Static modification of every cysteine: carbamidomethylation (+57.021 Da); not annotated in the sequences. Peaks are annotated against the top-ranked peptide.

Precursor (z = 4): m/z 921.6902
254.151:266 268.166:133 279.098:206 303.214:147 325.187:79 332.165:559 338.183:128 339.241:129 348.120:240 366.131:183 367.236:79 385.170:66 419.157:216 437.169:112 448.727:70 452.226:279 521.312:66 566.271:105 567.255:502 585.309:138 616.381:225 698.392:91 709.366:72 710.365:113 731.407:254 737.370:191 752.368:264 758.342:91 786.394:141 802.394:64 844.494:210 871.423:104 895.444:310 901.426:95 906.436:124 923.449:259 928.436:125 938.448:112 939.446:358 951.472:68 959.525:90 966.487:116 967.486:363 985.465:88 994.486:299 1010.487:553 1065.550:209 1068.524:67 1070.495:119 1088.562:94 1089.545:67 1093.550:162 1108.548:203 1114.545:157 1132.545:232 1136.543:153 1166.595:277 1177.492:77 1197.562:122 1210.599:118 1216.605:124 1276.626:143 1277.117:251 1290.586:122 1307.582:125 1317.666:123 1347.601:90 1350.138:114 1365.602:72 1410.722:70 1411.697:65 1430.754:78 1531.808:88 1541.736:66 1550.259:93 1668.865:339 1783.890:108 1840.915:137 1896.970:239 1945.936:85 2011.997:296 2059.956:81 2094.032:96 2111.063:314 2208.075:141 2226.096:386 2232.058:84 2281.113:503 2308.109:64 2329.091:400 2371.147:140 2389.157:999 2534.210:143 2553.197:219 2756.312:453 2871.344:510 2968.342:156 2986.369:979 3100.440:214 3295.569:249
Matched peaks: 303.214 y2 +KR | 616.381 y5 +ALE | 731.407 y6 +D | 844.494 y7 +I | 959.525 y8 +D | 1088.562 y9 +E | 1317.666 y11 +TQ | 1430.754 y12 +L | 1531.808 y13 +T | 1668.865 y14 +H | 1783.890 y15 +D | 1896.970 y16 +L | 2011.997 y17 +D | 2111.063 y18 +V | 2226.096 y19 +D | 2389.157 y20 +Y | 1276.626 y21²⁺ +Y | 1350.138 y22²⁺ +F | 2756.312 y23 +G | 2871.344 y24 +N[+0.9840] | 2986.369 y25 +D | 3295.569 y28 +PVI | 332.165 b3 +M[+15.9949]AI | 585.309 b6 +GPV | 698.392 b7 +I | 985.465 b10 +DN[+0.9840]G | 1132.545 b11 +F | 2094.032 y18-NH3 | 2208.075 y19-H2O | 2371.147 y20-H2O | 2534.210 y21-H2O | 2968.342 y25-H2O | 268.166 b3-CH4SO | 325.187 b4-CH4SO | 521.312 b6-CH4SO | 254.151 int. GPV | 279.098 int. YD | 367.236 int. IGPV | 1277.117 y21²⁺ iso1
Assignment: M[+15.9949]AIGPVIDN[+0.9840]GFYYDVDLDHTLTQEDIDALEKR [0.98]
Modified residues: oxidation on M1 and deamidation on N9
Molecular formula: C162H247N39O57S
Calculated mass: 3682.7349 Da
Mass error: -0.9 ppm

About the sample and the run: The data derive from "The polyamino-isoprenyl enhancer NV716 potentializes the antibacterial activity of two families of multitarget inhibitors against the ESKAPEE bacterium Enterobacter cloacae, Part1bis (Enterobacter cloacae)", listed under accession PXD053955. Material from Enterobacter cloacae was analysed. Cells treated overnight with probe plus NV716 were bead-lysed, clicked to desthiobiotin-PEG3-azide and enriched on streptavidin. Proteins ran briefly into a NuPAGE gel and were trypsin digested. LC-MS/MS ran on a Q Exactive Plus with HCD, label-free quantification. Sample details: strain: ATCC 23355; material: cell lysate; extract: streptavidin enrichment of click-labelled proteins. Protease used: trypsin. Instrument = Q Exactive Plus. Peaks come from MaxQuant's processed lists, in which most multiply charged fragments are given as 1+.